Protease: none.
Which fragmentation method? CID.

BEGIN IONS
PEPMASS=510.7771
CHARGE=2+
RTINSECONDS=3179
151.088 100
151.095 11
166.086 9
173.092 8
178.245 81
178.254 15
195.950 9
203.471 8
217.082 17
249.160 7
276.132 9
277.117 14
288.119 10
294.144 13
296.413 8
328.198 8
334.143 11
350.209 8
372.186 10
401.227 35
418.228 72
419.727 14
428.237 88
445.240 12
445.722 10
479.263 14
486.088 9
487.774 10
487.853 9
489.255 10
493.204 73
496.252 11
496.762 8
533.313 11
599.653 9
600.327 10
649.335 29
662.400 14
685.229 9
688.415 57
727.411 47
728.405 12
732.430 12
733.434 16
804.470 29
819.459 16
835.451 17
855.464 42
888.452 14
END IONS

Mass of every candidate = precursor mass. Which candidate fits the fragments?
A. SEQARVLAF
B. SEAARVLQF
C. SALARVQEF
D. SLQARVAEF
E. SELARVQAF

Answer: B (SEAARVLQF). b and y ions matched to peaks: 6 for A, 10 for B, 3 for C, 4 for D and 5 for E.

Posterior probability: 0.99
Peak annotations: 166.086 -> y1; 217.082 -> b2; 276.132 -> y2-H2O; 277.117 -> y2-NH3; 288.119 -> b3; 294.144 -> y2; 419.727 -> b8-NH3++; 428.237 -> b8++; 662.400 -> y5; 727.411 -> b7; 733.434 -> y6; 804.470 -> y7; 855.464 -> b8